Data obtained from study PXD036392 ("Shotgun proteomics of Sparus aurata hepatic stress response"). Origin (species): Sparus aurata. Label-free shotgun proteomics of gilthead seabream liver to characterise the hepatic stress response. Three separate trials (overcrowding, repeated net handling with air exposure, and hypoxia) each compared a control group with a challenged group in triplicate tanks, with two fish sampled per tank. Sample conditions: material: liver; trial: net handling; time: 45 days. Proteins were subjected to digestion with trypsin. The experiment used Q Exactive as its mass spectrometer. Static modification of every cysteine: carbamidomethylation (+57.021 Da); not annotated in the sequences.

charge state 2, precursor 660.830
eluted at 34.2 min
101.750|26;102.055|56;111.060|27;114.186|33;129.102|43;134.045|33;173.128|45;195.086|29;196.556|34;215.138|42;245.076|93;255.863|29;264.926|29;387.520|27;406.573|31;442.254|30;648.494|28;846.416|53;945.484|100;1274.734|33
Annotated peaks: 846.416: y(6), 215.138: b(2) +TL, 442.254: y(3)-H2O, 102.055: imm E
Hits:
  TLYPQEEERR [60%]
  anything else [40%]
Observed mass: 1319.645 Da